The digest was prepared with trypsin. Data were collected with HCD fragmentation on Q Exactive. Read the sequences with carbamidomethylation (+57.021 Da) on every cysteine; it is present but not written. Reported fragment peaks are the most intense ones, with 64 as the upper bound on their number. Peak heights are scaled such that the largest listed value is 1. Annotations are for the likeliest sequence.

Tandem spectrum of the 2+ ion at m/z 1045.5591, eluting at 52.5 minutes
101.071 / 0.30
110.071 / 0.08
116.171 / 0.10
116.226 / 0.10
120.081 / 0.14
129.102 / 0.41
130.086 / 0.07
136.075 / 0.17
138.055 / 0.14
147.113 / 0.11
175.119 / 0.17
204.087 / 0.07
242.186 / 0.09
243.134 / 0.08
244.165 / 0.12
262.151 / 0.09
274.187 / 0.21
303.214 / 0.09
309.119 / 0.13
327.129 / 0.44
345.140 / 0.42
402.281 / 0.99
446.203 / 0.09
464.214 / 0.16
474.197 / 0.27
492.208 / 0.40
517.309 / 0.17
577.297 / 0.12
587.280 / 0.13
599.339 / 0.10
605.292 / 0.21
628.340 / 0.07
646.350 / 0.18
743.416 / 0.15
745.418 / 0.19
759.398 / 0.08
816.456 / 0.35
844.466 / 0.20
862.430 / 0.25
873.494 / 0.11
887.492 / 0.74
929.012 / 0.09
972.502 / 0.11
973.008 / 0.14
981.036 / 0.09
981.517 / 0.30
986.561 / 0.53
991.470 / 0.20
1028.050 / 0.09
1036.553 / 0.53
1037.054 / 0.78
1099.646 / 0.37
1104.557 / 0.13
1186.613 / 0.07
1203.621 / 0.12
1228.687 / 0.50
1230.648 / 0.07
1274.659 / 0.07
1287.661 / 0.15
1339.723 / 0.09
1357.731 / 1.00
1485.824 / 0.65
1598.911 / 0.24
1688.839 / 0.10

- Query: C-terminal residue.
  Lysine (K)

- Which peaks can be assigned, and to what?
  1357.731 → y12
402.281 → y3
1037.054 → prec-17^2
887.492 → y8
1485.824 → y13
986.561 → y9
1036.553 → prec-18^2
1228.687 → y11
327.129 → b3-18
345.140 → b3
129.102 → y1-18
492.208 → b4
1099.646 → y10
816.456 → y7
101.071 → immonium Q
474.197 → b4-18
862.430 → b7
1598.911 → y14
605.292 → b5
991.470 → b8
745.418 → y6
646.350 → y5
517.309 → y4
464.214 → a4
743.416 → y13^2
973.008 → b17^2+i
120.081 → immonium F
1104.557 → b9
587.280 → b5-18
1203.621 → b10
577.297 → a5
972.502 → b17^2
147.113 → y1
873.494 → y15^2
1688.839 → b15
929.012 → y16-17^2
981.036 → y17^2
1339.723 → y12-18
242.186 → internal-LK
303.214 → y2
243.134 → internal-EL
1274.659 → b11
130.086 → y1-17
628.340 → y5-18

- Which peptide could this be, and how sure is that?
  ESQFLKEELVAAVEDVRK
ID confidence: 99%

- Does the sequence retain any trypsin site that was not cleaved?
  After K6 and R17; 2 in total.

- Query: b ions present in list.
  b3, b4, b5, b7, b8, b9, b10, b11, b15 and b17.

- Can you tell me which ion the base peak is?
  m/z 1357.731 is identified as y12, representing the last 12 residues (EELVAAVEDVRK), charge 1+.